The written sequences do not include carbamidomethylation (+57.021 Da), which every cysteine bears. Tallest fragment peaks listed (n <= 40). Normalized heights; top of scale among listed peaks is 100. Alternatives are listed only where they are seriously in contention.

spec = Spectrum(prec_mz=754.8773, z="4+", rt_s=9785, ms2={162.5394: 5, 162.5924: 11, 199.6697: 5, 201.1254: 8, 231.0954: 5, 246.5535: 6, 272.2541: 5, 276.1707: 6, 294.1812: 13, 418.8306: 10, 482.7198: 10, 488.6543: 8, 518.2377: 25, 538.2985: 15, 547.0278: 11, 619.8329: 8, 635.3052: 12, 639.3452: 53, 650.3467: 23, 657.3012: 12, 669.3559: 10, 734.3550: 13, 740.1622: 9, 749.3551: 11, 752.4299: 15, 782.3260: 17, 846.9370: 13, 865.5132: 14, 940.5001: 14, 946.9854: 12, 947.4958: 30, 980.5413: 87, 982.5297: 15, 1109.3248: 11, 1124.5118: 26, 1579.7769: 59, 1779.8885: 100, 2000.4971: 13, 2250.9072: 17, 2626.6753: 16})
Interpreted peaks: 294.1812 (y2 +FK); 635.3052 (y5 +PDE); 749.3551 (y6 +N); 1579.7769 (y13); 846.9370 (y14 2+ +L); 1779.8885 (y15 +S); 946.9854 (y16 2+ +I); 982.5297 (y17 2+ +A); 782.3260 (b7); 1124.5118 (b11); 276.1707 (y2-H2O); 482.7198 (b9-H2O 2+); 518.2377 (b10-H2O 2+); 201.1254 (internal VT)
Assignment: NDQHMGVVTAAISLITCLSQKNPDEFK
Probability correct: 90%
Monoisotopic mass: 3015.4794 Da
Backbone bonds with an ion: 9 of 26
Observed mass: 3015.480 Da

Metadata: Sample source (organism): Carassius carassius. Recorded for this sample: material: brain; extract: phosphopeptides (TiO2 enrichment). Digestion enzyme: trypsin. The instrument in this experiment was Q Exactive.